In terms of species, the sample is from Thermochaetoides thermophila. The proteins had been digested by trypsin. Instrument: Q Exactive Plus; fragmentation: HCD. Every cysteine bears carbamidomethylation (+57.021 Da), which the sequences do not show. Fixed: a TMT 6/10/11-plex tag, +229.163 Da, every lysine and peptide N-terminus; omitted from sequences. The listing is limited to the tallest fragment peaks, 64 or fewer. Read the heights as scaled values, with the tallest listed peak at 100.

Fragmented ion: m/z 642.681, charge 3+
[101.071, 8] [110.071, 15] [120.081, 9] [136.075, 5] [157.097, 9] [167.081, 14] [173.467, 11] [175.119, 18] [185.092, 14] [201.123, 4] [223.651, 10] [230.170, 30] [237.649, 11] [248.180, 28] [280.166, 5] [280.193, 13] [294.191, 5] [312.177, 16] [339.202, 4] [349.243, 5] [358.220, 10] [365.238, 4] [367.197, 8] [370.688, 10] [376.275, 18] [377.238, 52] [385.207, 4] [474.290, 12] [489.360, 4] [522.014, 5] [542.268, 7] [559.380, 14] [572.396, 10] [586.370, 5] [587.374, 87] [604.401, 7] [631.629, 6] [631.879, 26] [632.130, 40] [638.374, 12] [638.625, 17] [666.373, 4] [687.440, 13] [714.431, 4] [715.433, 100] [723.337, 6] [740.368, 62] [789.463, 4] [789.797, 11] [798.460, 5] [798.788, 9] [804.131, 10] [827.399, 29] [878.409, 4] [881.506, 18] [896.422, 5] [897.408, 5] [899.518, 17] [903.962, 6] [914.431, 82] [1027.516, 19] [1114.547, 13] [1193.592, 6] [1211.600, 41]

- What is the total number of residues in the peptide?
  Length: 15 residues.

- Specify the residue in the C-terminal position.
  Arginine, R.

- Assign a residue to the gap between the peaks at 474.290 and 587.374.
  The interval measures 113.084 and matches leucine or isoleucine (L/I), residue mass 113.084.

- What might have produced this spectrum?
  FPIQPSISSPTTEHR
Match confidence: 0.99

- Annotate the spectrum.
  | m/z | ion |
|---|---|
| 175.119 | y1 |
| 312.177 | y2 |
| 542.268 | y4 |
| 740.368 | y6 |
| 370.688 | y6²⁺ |
| 827.399 | y7 |
| 914.431 | y8 |
| 1027.516 | y9 |
| 1114.547 | y10 |
| 1211.600 | y11 |
| 377.238 | b1 |
| 474.290 | b2 |
| 587.374 | b3 |
| 715.433 | b4 |
| 899.518 | b6 |
| 723.337 | y6-NH3 |
| 896.422 | y8-H2O |
| 897.408 | y8-NH3 |
| 1193.592 | y11-H2O |
| 881.506 | b6-H2O |
| 349.243 | a1 |
| 559.380 | a3 |
| 687.440 | a4 |
| 157.097 | internal-PS-CO |
| 167.081 | internal-PS-H2O |
| 185.092 | internal-PS |
| 201.123 | internal-SI |
| 339.202 | internal-PIQ |
| 385.207 | internal-PSIS |
| 101.071 | imm Q |
| 110.071 | imm H |
| 120.081 | imm F |
| 230.170 | whole tag |

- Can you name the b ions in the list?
  b1, b2, b3, b4 and b6.

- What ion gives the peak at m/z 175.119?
  That's y1 at m/z 175.119, in other words the last residue (R), charge 1+.

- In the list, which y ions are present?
  y1, y2, y4, y6, y7, y8, y9, y10 and y11.